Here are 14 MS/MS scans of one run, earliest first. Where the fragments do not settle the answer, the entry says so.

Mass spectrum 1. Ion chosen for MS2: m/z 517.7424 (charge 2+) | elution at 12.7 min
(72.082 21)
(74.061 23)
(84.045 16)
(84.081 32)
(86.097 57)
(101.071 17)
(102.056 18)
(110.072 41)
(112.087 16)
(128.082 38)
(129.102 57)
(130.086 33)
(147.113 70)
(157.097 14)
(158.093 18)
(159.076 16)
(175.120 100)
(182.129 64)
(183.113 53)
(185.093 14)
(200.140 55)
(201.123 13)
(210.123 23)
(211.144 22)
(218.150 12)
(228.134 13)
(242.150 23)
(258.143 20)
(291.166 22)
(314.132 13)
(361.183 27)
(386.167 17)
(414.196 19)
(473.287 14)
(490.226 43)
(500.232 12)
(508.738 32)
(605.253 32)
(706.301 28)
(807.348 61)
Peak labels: {"y1 +R": 175.12, "y3 +GE": 361.18, "y4 +E": 490.23, "y5 +D": 605.25, "y6 +T": 706.30, "y7 +T": 807.35, "b2 +QV": 228.13, "y1-NH3": 158.09, "b2-H2O": 210.12, "a1": 101.07, "a2": 200.14, "p-H2O^2": 508.74, "immonium V": 72.08, "immonium T": 74.06, "immonium E-H2O": 84.05, "immonium E": 102.06, "immonium R-NH3": 112.09}
Top candidate: QVTTDEGER (99%)
Molecular formula: C40H67N13O19

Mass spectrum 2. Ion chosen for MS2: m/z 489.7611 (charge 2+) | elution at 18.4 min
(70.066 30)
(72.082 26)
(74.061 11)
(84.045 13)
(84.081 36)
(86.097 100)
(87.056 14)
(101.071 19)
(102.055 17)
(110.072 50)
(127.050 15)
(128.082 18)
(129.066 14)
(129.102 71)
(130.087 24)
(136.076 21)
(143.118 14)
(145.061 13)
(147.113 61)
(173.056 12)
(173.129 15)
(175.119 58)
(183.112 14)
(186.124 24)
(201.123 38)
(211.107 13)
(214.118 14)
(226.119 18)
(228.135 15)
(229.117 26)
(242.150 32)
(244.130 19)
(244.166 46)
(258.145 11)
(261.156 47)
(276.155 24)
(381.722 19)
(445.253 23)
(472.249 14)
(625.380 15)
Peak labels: {"y1 +R": 175.12, "y5": 625.38, "y6^2 +H": 381.72, "a1": 74.06, "immonium L/I": 86.10, "immonium H": 110.07}
Top candidate: TDHSLHIR (90%)
Molecular formula: C41H67N15O13

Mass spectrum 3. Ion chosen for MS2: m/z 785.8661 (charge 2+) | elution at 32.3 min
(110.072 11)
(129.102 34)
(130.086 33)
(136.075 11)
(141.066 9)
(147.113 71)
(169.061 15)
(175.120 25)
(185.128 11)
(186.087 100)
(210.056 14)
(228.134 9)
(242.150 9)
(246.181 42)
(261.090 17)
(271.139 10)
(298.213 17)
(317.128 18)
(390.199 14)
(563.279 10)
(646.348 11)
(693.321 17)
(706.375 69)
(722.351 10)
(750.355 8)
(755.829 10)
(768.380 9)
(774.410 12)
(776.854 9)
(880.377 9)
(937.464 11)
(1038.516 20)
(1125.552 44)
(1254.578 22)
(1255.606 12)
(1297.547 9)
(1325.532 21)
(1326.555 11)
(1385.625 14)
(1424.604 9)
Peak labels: {"y1 +K": 147.11, "y2 +V": 246.18, "y5 +RDE": 646.35, "y6 +Q": 774.41, "y7 +Y": 937.46, "y8 +T": 1038.52, "y9 +S": 1125.55, "y9^2": 563.28, "y10 +E": 1254.58, "y11 +M": 1385.63, "y11^2": 693.32, "y12^2 +N": 750.36, "b2 +AN": 186.09, "b3 +M": 317.13, "b11": 1325.53, "b12 +V": 1424.60, "y1-H2O": 129.10, "y1-NH3": 130.09, "b2-NH3": 169.06, "a11": 1297.55, "p-H2O^2": 776.85, "int. ME": 261.09, "immonium Y": 136.08}
Top candidate: ANMESTYQRDEVK (99%)
Molecular formula: C64H103N19O25S

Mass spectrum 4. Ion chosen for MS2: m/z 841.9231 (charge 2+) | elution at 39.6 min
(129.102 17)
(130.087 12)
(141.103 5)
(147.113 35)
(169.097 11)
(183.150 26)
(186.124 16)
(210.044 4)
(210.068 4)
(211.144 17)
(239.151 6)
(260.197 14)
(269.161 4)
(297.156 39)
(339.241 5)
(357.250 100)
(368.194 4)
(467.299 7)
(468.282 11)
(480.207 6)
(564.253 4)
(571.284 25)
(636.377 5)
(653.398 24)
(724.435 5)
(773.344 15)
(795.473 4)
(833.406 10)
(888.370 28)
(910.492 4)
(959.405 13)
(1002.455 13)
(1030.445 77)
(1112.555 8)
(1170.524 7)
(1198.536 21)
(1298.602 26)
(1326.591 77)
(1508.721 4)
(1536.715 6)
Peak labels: {"y1 +K": 147.11, "y2 +L": 260.20, "y3 +P": 357.25, "y6 +PAQ": 653.40, "y7 +A": 724.44, "y8 +A": 795.47, "y9 +D": 910.49, "y11 +SD": 1112.56, "b5": 571.28, "b7 +SD": 773.34, "b8 +D": 888.37, "b9 +A": 959.41, "b9^2": 480.21, "b10 +A": 1030.45, "b11^2 +P": 564.25, "b12 +A": 1198.54, "b13 +Q": 1326.59, "y1-H2O": 129.10, "y1-NH3": 130.09, "y3-H2O": 339.24, "y4-H2O": 467.30, "y4-NH3": 468.28, "y6-NH3": 636.38, "b2-NH3": 239.15, "b3-NH3": 368.19, "a10": 1002.46, "a13": 1298.60, "p-NH3^2": 833.41, "int. AP-CO": 141.10, "int. AP": 169.10, "int. PL-CO": 183.15, "int. PL": 211.14, "int. PAQ": 297.16}
Top candidate: VREADSDDAAPAQPLK (99%)
Molecular formula: C70H115N21O27

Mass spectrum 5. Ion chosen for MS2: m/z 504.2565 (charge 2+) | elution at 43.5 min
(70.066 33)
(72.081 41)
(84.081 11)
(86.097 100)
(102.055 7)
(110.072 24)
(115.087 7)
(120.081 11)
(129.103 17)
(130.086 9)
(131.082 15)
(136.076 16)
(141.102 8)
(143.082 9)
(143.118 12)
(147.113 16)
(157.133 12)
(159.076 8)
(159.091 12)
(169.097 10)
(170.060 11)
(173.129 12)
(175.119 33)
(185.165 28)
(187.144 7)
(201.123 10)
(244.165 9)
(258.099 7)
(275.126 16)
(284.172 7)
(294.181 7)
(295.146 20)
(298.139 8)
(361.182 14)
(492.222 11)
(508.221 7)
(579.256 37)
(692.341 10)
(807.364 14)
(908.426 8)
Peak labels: {"y1 +K": 147.11, "y2 +F": 294.18, "y7": 908.43, "y1-H2O": 129.10, "y1-NH3": 130.09, "a2": 185.17, "immonium V": 72.08, "immonium K-NH3": 84.08, "immonium L/I": 86.10, "immonium E": 102.06, "immonium F": 120.08}
Top candidate: VIEQEDFK (90%)
Molecular formula: C45H70N10O16

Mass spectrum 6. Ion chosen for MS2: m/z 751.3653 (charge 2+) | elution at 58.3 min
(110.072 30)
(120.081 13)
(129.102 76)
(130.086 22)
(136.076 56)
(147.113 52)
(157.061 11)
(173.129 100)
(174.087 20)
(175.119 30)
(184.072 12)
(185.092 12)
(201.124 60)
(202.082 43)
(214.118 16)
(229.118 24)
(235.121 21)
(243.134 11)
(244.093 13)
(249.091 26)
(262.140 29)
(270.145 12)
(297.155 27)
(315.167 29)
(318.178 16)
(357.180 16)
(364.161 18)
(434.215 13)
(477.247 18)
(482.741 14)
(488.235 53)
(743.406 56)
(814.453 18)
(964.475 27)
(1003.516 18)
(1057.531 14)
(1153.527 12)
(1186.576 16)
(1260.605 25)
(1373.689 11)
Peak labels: {"y1 +K": 147.11, "y2 +D": 262.14, "y4 +PE": 488.24, "y7^2 +HEI": 434.22, "y8 +P": 964.48, "y8^2": 482.74, "b2 +SI": 201.12, "y1-H2O": 129.10, "y1-NH3": 130.09, "b3-H2O": 270.15, "b4-H2O": 357.18, "a2": 173.13, "int. PH": 235.12, "int. EI": 243.13, "int. PHE": 364.16, "int. PHEI": 477.25, "immonium H": 110.07, "immonium Y": 136.08}
Top candidate: SISSYPHEIPEDK (99%)
Molecular formula: C66H100N16O24

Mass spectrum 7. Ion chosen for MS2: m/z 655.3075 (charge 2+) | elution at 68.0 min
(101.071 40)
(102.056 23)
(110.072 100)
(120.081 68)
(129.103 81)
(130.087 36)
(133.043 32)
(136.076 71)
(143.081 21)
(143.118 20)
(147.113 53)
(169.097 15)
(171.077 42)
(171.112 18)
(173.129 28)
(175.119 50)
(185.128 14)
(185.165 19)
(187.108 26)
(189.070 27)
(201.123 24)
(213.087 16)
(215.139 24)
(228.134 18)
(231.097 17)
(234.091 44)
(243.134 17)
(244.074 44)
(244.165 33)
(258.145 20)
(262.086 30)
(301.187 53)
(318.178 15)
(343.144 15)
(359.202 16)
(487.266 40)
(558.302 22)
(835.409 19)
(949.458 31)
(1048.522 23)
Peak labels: {"y1 +K": 147.11, "y2 +P": 244.17, "y3 +G": 301.19, "y4 +W": 487.27, "y5 +A": 558.30, "y7 +NY": 835.41, "y8 +N": 949.46, "y9 +V": 1048.52, "b2 +C(+57.02)T": 262.09, "y1-H2O": 129.10, "y1-NH3": 130.09, "b2-H2O": 244.07, "b3-H2O": 343.14, "a1": 133.04, "a2": 234.09, "int. TV-CO": 173.13, "int. TV": 201.12, "immonium Y": 136.08}
Top candidate: C(+57.02)TVNNYAWGPK (99%)
Molecular formula: C58H84N16O17S

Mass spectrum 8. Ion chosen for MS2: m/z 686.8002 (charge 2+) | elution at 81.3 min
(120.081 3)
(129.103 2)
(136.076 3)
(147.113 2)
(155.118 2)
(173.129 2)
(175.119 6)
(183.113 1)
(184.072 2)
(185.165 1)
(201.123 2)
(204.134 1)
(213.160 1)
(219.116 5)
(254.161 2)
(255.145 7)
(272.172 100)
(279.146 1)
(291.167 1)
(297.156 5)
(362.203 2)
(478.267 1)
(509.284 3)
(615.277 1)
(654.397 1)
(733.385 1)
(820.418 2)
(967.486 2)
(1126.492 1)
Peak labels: {"y1 +K": 147.11, "y4 +PAY": 478.27, "y9": 1126.49, "y1-H2O": 129.10, "b2-CH4SO": 183.11, "a2": 219.12, "immonium F": 120.08, "immonium Y": 136.08}
Top candidate: M(+15.99)VPC(+57.02)FDEPAYK (90%)
Molecular formula: C61H89N13O19S2

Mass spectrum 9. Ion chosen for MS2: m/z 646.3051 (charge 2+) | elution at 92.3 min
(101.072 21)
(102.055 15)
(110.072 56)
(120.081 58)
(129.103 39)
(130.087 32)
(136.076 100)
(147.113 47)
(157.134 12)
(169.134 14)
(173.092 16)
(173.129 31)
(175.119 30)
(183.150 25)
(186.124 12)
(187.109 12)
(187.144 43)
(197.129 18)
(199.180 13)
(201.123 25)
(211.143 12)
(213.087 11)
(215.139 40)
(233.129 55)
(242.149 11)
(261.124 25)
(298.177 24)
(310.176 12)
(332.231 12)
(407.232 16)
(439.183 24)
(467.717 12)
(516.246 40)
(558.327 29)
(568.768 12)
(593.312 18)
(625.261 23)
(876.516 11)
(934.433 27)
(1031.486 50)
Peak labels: {"y1 +K": 147.11, "y2 +Y": 310.18, "y3 +P": 407.23, "y4 +W": 593.31, "y7 +PED": 934.43, "y7^2": 467.72, "y8 +P": 1031.49, "y8^2": 516.25, "b2 +YP": 261.12, "y1-H2O": 129.10, "y1-NH3": 130.09, "a2": 233.13, "int. PPED": 439.18, "int. PPEDW": 625.26, "immonium E": 102.06, "immonium Y": 136.08}
Top candidate: YPPPEDWPYK (99%)
Molecular formula: C64H82N12O17

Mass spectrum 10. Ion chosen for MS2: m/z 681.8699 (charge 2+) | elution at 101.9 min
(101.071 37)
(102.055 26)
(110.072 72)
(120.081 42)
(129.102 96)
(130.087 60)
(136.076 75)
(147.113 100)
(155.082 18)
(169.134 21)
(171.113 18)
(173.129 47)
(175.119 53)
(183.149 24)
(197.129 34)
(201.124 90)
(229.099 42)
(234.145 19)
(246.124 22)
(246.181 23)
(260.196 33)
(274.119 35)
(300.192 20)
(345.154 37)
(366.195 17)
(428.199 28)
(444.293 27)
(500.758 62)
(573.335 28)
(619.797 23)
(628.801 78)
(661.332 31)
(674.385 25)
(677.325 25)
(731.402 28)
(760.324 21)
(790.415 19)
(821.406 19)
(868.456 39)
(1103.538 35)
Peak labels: {"y1 +K": 147.11, "b2 +SL": 201.12, "b3 +V": 300.19, "y1-H2O": 129.10, "y1-NH3": 130.09, "a2": 173.13, "immonium Q": 101.07, "immonium E": 102.06}
Top candidate: SLVAQLVETQM(+15.99)K (90%)
Molecular formula: C58H103N15O20S

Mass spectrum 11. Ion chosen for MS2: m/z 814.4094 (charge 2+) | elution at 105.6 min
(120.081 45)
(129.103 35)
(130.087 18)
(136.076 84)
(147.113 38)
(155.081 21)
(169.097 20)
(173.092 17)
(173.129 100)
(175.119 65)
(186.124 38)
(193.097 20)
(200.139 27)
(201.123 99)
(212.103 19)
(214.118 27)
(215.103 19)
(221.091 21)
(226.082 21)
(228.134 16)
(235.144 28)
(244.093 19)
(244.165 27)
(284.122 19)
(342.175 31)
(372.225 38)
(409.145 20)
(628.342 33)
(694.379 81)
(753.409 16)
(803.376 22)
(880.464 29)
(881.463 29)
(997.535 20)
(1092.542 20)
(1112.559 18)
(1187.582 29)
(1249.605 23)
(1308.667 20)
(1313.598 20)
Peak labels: {"y1 +R": 175.12, "y6": 753.41, "y7 +Q": 881.46, "y11": 1308.67, "b2 +GY": 221.09, "a2": 193.10, "immonium Y": 136.08}
Top candidate: GYVGQELQHVLNDR (75%); HFRPELEERMQR (10%)
More than one peptide fits the precursor and some of the fragments.

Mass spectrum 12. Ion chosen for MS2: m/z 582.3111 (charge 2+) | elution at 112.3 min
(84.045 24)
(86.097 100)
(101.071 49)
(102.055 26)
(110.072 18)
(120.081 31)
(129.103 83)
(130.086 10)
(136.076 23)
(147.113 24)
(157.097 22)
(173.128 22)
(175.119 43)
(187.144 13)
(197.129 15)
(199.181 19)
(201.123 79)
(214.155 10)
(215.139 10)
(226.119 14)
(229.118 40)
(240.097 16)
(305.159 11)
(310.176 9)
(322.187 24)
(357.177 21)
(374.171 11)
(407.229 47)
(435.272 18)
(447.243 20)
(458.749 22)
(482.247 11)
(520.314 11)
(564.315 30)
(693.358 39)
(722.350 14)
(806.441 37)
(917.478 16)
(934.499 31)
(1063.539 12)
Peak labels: {"y1 +K": 147.11, "y2 +Y": 310.18, "y3 +P": 407.23, "y4 +I": 520.31, "y7^2 +PFE": 447.24, "b2 +GV": 157.10, "y1-NH3": 130.09, "a2": 129.10, "int. PFE": 374.17, "immonium E-H2O": 84.05, "immonium L/I": 86.10, "immonium E": 102.06, "immonium F": 120.08, "immonium Y": 136.08}
Top candidate: GVGGPFEIPYK (95%)
Molecular formula: C56H82N12O15
Further peaks fit a co-eluting peptide: VEQLEEIFR [z=2] - y1 175.12, b2 229.12, y2 322.19, b3 357.18, y3 435.27, y4 564.32, y5 693.36, y6 806.44, y7 934.50, y8 1063.54

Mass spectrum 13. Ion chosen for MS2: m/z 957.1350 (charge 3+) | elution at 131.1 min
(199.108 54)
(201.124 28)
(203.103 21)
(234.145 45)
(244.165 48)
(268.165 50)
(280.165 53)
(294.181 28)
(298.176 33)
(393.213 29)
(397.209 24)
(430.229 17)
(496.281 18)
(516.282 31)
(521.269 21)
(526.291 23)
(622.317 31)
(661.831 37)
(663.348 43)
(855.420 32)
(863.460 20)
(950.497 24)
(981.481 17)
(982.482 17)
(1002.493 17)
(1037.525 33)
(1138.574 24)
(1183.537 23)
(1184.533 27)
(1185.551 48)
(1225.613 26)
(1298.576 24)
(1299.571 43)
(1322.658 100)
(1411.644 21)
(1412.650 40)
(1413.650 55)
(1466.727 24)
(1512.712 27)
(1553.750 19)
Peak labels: {"y2 +PK": 244.17, "y6": 516.28, "y7 +F": 663.35, "y9 +SI": 863.46, "y10 +S": 950.50, "y11 +S": 1037.53, "y12 +T": 1138.57, "y13 +S": 1225.61, "y14 +P": 1322.66, "y14^2": 661.83, "y16 +GS": 1466.73, "y17 +S": 1553.75, "b8": 855.42, "b9 +F": 1002.49, "b4-H2O": 393.21, "b5-H2O": 521.27, "b6-H2O": 622.32, "b12-H2O": 1185.55, "a2": 199.11, "int. SL": 201.12}
Top candidate: EPLAQTSQFGGSLSGSPSTSSSIFGGGTPK (90%)
Molecular formula: C123H193N33O46

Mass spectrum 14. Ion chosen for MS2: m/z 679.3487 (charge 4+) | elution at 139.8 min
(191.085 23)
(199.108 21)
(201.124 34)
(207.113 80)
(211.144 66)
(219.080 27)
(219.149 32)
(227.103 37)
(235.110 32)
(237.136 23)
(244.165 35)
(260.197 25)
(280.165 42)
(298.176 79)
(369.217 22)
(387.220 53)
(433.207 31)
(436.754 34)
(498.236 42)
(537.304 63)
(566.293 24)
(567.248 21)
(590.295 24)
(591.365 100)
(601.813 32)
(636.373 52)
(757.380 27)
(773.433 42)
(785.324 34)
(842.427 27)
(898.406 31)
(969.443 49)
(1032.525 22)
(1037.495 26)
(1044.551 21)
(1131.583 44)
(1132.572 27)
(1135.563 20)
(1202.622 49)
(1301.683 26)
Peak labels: {"y2 +IK": 260.20, "y4 +YN": 537.30, "y5 +V": 636.37, "y6 +H": 773.43, "y6^2": 387.22, "y7^2 +V": 436.75, "y9 +GD": 1044.55, "y10 +S": 1131.58, "y10^2": 566.29, "y11 +A": 1202.62, "y11^2": 601.81, "y12 +V": 1301.68, "y21^2": 1135.56, "y21^3": 757.38, "b2 +FS": 235.11, "a2": 207.11, "int. SM-CO": 191.09, "int. IS": 201.12, "int. PI": 211.14, "int. SM": 219.08, "int. VH": 237.14, "int. SPI-H2O": 280.17, "int. SPI": 298.18}
Top candidate: FSPISMVDSHQLAVASGDVHVYNIK (90%)
Molecular formula: C121H188N32O37S

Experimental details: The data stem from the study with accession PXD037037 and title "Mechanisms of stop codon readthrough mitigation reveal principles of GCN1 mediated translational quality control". Species listed for the study: Caenorhabditis elegans and Homo sapiens. Digestion of the proteins employed trypsin. Precursors were fragmented using HCD; instrument: Q Exactive HF.